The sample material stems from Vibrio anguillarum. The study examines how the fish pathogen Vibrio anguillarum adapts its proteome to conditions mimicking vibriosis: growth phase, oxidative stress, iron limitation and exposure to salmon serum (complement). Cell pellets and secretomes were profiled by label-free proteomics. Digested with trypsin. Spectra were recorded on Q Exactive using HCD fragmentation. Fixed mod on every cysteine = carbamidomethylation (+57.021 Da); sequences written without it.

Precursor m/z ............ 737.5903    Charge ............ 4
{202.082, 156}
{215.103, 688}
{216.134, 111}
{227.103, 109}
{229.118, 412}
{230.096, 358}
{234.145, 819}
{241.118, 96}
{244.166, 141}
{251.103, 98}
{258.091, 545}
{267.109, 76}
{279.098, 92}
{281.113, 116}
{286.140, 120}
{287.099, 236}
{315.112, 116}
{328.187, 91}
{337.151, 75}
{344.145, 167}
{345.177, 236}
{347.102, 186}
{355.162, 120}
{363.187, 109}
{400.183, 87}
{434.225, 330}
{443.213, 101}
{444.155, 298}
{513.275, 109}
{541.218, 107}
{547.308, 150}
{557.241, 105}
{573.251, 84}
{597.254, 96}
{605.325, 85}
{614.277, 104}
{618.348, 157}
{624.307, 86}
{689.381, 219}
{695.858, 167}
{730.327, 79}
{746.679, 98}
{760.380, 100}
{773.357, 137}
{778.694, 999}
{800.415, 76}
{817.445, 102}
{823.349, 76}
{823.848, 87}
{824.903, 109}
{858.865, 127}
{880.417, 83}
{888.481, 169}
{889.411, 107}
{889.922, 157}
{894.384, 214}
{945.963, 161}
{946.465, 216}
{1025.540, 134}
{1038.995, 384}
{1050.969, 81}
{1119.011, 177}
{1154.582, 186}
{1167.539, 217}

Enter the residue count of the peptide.
27 residues in total.

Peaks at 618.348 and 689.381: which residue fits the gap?
Gap: 71.033 | Match: alanine (A) | Residue mass: 71.037

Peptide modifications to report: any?
No, there is none to report.

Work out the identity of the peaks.
y2 234.145 | y3 363.187 | y4 434.225 | y5 547.308 | y6 618.348 | y7 689.381 | y8 817.445 | y9 888.481 | y10 1025.540 | y10++ 513.275 | y11 1154.582 | y13++ 695.858 | y14++ 760.380 | y15++ 824.903 | y17++ 945.963 | y19++ 1038.995 | y20++ 1119.011 | y21++ 1167.539 | y21+++ 778.694 | b2 215.103 | b3 328.187 | b4 443.213 | b6 614.277 | y2-H2O 216.134 | y3-H2O 345.177 | y8-NH3 800.415 | y16-H2O++ 880.417 | b6-NH3 597.254 | internal-DL 229.118 | internal-PC-CO 230.096 | internal-PC 258.091 | internal-EH 267.109 | internal-LDG 286.140 | internal-DGN 287.099 | internal-PCG 315.112 | internal-DLD 344.145 | internal-CGE 347.102 | internal-LDGN 400.183 | internal-PCGE 444.155 | internal-PCGEL 557.241 | y17++ 13C 946.465

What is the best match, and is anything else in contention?
VDLDGNPCGELEEEHVEHAQAALAESK - firm